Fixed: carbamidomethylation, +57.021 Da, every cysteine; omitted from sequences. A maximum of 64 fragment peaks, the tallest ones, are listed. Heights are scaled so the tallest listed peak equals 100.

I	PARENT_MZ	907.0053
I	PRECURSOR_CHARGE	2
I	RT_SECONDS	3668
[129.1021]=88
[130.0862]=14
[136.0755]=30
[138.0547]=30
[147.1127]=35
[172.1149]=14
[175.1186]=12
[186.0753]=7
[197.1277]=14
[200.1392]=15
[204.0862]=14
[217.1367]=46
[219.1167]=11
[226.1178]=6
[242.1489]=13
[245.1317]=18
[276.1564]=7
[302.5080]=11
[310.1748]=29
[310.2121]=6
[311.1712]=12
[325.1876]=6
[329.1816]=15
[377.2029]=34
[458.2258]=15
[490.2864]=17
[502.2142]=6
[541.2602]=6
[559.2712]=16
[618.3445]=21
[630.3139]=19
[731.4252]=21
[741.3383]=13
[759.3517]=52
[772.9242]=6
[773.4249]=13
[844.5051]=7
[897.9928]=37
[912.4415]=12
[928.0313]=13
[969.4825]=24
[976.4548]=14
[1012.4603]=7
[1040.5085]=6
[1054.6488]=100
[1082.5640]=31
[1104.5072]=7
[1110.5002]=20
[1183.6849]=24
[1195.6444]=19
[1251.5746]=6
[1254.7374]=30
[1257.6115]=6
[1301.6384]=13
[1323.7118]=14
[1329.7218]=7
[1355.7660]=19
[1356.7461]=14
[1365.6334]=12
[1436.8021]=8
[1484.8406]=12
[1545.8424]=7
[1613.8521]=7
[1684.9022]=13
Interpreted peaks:
147.11 → y1
276.16 → y2
377.20 → y3
490.29 → y4
618.34 → y5
731.43 → y6
844.51 → y7
1054.65 → y9
1183.68 → y10
1254.74 → y11
1355.77 → y12
1484.84 → y13
1613.85 → y14
1684.90 → y15
200.14 → b2
329.18 → b3
458.23 → b4
559.27 → b5
630.31 → b6
759.35 → b7
969.48 → b9
1082.56 → b10
1195.64 → b11
1323.71 → b12
1436.80 → b13
129.10 → y1-H2O
130.09 → y1-NH3
311.17 → b3-H2O
541.26 → b5-H2O
741.34 → b7-H2O
897.99 → precursor-H2O(2+)
242.15 → int IQ
Match: KAEETAEPIIIQITEK
Confidence in the match: very high, 99%
Also possible: n/a
Modifications: none
Theoretical neutral mass: 1811.9880 Da
Precursor mass error: +4.4 ppm
Explained intensity: 64%
Backbone bonds with an ion: 14 of 15
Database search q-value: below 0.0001
From protein: Fatty acid synthase (100121447, A0A7M7GC03)
Protein's organism: Nasonia vitripennis
Precursor neutral mass: 1811.996 Da

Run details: Taxonomy: Nasonia vitripennis. The sample was digested using trypsin. For these measurements the instrument was Q Exactive HF.